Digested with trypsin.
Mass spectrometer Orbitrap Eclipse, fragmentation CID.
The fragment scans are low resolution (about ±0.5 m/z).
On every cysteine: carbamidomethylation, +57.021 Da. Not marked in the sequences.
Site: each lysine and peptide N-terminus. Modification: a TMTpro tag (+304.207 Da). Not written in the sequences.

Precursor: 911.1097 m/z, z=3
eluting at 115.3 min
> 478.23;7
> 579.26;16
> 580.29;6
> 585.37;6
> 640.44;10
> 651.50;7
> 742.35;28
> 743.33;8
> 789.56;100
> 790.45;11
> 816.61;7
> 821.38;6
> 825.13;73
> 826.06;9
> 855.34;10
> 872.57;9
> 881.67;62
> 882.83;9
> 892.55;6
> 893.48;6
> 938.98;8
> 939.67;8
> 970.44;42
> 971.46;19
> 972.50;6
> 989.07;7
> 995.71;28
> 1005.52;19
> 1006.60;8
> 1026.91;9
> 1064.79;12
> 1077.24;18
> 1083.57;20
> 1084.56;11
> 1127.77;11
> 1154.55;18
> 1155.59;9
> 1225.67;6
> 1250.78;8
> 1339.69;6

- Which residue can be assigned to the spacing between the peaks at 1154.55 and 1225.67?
  Difference 71.12, in line with alanine (A) (residue mass 71.04).

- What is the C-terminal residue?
  Arginine, written R.

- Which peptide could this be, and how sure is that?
  NWSEAINCLNAAIDIYTDMGR
Assignment confidence: firm, 99%

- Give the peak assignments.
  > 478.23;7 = y4
> 579.26;16 = y5
> 580.29;6 = y5 isotope
> 585.37;6 = unknown
> 640.44;10 = b8++
> 651.50;7 = unknown
> 742.35;28 = y6
> 743.33;8 = y6 isotope
> 789.56;100 = b11++
> 790.45;11 = unknown
> 816.61;7 = unknown
> 821.38;6 = b4
> 825.13;73 = b12++
> 826.06;9 = unknown
> 855.34;10 = y7
> 872.57;9 = b13-H2O++
> 881.67;62 = b13++
> 882.83;9 = unknown
> 892.55;6 = b5
> 893.48;6 = unknown
> 938.98;8 = b14++
> 939.67;8 = unknown
> 970.44;42 = y8
> 971.46;19 = y8 isotope
> 972.50;6 = unknown
> 989.07;7 = unknown
> 995.71;28 = b15++
> 1005.52;19 = b6
> 1006.60;8 = b6 isotope
> 1026.91;9 = unknown
> 1064.79;12 = unknown
> 1077.24;18 = b16++
> 1083.57;20 = y9
> 1084.56;11 = y9 isotope
> 1127.77;11 = b17++
> 1154.55;18 = y10
> 1155.59;9 = y10 isotope
> 1225.67;6 = y11
> 1250.78;8 = b19++
> 1339.69;6 = y12

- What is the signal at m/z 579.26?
  The peak at m/z 579.26 belongs to y5, i.e. the last 5 residues (TDMGR), charge 1+.

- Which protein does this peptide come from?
  Isoform 2 of Beta-soluble NSF attachment protein (NAPB, Q9H115-2), residues 57 to 77.